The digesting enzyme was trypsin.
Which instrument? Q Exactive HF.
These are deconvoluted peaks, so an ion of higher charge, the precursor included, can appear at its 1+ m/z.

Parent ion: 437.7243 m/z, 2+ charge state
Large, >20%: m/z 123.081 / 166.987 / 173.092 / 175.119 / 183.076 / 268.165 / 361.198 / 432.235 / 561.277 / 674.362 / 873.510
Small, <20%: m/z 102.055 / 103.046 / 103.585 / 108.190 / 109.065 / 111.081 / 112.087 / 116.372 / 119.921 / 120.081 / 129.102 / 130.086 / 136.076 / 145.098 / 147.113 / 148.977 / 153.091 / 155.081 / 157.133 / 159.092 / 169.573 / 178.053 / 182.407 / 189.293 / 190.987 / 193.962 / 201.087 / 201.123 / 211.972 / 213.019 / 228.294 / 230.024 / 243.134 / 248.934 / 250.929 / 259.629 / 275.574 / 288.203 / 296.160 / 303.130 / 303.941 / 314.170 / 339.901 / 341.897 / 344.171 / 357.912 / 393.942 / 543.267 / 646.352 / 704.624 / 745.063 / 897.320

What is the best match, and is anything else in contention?
1. EAIEAWR, firm, 99%

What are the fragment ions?
102.055 is a1 | 112.087 is imm R-17 | 159.092 is imm W | 173.092 is a2 | 175.119 is y1 | 183.076 is b2-18 | 201.087 is b2 | 243.134 is IE internal | 296.160 is b3-18 | 314.170 is b3 | 344.171 is y2-17 | 361.198 is y2 | 432.235 is y3 | 543.267 is y4-18 | 561.277 is y4 | 674.362 is y5

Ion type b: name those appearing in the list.
b2 and b3.

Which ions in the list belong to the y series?
y1, y2, y3, y4 and y5.